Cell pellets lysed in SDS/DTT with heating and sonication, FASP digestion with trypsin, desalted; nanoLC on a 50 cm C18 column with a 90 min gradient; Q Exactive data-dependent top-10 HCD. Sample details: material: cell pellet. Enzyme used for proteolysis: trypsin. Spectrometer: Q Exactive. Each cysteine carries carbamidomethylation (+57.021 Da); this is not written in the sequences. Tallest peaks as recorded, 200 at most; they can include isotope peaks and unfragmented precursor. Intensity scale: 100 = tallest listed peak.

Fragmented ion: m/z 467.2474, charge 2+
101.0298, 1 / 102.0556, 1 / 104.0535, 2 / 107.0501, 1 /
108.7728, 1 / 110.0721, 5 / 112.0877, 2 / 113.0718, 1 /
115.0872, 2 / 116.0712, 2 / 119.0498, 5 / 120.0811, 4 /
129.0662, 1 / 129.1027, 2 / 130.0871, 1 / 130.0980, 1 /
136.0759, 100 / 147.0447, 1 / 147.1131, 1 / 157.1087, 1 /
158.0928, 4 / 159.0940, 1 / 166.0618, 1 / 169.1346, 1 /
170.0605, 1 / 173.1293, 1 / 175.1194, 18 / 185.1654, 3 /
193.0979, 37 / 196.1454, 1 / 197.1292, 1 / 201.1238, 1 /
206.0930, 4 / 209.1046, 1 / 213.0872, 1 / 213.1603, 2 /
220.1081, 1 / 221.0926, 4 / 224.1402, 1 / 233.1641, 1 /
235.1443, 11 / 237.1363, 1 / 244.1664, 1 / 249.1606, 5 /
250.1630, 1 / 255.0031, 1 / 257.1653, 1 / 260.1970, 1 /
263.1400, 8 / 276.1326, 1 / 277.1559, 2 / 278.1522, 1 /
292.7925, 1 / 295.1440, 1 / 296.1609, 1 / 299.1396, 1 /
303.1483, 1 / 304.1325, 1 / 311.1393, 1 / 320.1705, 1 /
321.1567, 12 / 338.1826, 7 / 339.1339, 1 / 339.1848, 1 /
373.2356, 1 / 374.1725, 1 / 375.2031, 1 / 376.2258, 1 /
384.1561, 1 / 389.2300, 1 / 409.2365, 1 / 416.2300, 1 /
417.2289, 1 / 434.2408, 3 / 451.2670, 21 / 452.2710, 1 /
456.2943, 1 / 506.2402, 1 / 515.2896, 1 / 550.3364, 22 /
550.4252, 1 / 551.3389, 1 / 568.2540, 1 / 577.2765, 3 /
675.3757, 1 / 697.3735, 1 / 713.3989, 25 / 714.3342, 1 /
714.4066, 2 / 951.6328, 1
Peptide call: GYYVIYR
Probability correct: 0.99
PTMs: none
Elemental formula: C46H64N10O11
Monoisotopic mass: 932.4756 Da
Explained intensity: 85%
Cleavages seen: 5 of 6
Precursor neutral mass: 932.480 Da
Identified fragments: 175.1194 [y1]; 338.1826 [y2]; 451.2670 [y3]; 550.3364 [y4]; 713.3989 [y5]; 221.0926 [b2]; 384.1561 [b3]; 157.1087 [y1-H2O]; 158.0928 [y1-NH3]; 320.1705 [y2-H2O]; 321.1567 [y2-NH3]; 434.2408 [y3-NH3]; 193.0979 [a2]; 185.1654 [int VI-CO]; 213.1603 [int VI]; 235.1443 [int YV-CO]; 249.1606 [int IY-CO]; 263.1400 [int YV]; 277.1559 [int IY]; 376.2258 [int YVI]; 112.0877 [R-NH3 immonium]; 136.0759 [Y immonium]; 159.0940 [y1-NH3 isotope]; 250.1630 [int IY-CO isotope]; 339.1848 [y2 isotope]; 452.2710 [y3 isotope]; 551.3389 [y4 isotope]; 714.4066 [y5 isotope]